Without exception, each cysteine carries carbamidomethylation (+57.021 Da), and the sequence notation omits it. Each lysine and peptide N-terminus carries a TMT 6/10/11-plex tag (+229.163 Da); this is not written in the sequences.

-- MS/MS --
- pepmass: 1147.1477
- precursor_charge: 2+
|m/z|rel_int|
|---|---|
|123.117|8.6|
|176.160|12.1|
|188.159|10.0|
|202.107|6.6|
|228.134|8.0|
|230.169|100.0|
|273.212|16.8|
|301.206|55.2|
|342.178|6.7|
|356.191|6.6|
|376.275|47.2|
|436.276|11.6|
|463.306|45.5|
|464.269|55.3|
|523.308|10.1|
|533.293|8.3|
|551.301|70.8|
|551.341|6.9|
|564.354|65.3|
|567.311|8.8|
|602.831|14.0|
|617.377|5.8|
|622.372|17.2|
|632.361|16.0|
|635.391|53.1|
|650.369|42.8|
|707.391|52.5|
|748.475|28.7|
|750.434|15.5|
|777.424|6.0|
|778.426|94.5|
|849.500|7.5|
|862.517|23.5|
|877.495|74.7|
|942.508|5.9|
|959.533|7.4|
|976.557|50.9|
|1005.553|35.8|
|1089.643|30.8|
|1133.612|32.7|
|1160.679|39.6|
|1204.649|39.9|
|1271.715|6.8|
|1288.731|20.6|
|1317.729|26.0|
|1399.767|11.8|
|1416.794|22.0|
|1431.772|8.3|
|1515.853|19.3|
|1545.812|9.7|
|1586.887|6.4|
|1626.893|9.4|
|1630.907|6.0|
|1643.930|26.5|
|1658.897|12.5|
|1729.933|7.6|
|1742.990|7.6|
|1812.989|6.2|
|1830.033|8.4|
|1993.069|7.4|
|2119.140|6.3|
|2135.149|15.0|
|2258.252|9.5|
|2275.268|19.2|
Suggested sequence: AYSVGAVQQAINNLATSK (near certain)
Modifications: only the fixed ones | Molecular formula: C95[13C]8H171N25[15N]2O31 | Calculated monoisotopic mass: 2292.2843 Da | Mass error: -1.5 ppm | Intensity explained: 92% | Bond coverage: 17 of 17 | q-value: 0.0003 | Species: Nematostella vectensis
Assignments: VQ internal (228.13), tag ion (230.17), a1 (273.21), b1 (301.21), INN internal (342.18), VQQ internal (356.19), y1 (376.28), a2 (436.28), y2 (463.31), b2 (464.27), a3 (523.31), b3-H2O (533.29), b3 (551.30), y3 (564.35), y4-H2O (617.38), a4 (622.37), b4-H2O (632.36), y4 (635.39), b4 (650.37), b5 (707.39), y5 (748.48), a6 (750.43), b6 (778.43), a7 (849.50), y6 (862.52), b7 (877.50), y7-NH3 (959.53), y7 (976.56), b8 (1005.55), y8 (1089.64), b9 (1133.61), y9 (1160.68), b10 (1204.65), y10-NH3 (1271.72), y10 (1288.73), b11 (1317.73), y11-NH3 (1399.77), y11 (1416.79), b12 (1431.77), y12 (1515.85), b13 (1545.81), y13 (1586.89), y14-NH3 (1626.89), a14 (1630.91), y14 (1643.93), b14 (1658.90), b15 (1729.93), y15 (1742.99), b16-H2O (1812.99), y16 (1830.03), y17 (1993.07)

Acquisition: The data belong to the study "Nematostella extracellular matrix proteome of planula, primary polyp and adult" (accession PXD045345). Sampled organism(s): Nematostella vectensis. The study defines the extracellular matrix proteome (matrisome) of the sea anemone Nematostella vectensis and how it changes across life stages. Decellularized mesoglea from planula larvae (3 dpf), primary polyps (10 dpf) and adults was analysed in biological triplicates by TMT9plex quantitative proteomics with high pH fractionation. Sample conditions: material: decellularized mesoglea (extracellular matrix). Digestion: trypsin. The experiment used Q Exactive as its mass spectrometer.